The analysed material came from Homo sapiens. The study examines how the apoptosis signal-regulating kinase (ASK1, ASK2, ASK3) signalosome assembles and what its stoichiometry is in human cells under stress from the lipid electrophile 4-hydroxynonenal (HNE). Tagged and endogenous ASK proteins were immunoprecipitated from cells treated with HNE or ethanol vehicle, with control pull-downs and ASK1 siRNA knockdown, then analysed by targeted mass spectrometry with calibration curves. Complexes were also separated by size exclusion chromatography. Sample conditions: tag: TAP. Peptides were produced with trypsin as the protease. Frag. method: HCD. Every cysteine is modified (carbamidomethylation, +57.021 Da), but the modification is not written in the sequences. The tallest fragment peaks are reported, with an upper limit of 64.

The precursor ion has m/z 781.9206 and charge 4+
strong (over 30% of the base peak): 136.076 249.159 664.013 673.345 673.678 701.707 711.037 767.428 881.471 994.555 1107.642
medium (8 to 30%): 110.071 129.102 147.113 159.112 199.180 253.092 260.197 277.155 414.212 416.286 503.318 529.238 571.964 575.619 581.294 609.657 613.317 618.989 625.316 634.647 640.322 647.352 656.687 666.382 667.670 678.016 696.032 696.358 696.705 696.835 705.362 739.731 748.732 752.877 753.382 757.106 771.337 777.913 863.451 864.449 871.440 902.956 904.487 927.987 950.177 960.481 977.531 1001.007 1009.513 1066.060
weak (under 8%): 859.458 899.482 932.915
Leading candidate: YLHDNQIVHRDIKGDNVLINTYSGVLK
Est. probability: 99%
Could also be: none in contention
Modified residues: none
Elemental formula: C139H222N40O42
Calculated mass: 3123.6465 Da
Share of listed intensity explained: 62%
Bond coverage: 15 of 26
Source protein: Mitogen-activated protein kinase kinase kinase 5 (MAP3K5, Q99683)
Position in protein: 793-819
Protein's organism: Homo sapiens
Labelled peaks: imm(H) (110.07), y1-H2O (129.10), imm(Y) (136.08), y1 (147.11), a2 (249.16), int(HD) (253.09), y2 (260.20), b2 (277.16), b3 (414.21), y4 (416.29), y5 (503.32), b4 (529.24), b16+++ (640.32), y6 (666.38), b17+++ (673.35), b17+++ isotope (673.68), b18+++ (711.04), b19+++ (748.73), y7 (767.43), b6 (771.34), y8-NH3 (864.45), y8 (881.47), b15++ (902.96), y24+++ (904.49), y25+++ (950.18), y9-NH3 (977.53), y9 (994.56), b17-NH3++ (1001.01), b17++ (1009.51), b18++ (1066.06), y10 (1107.64)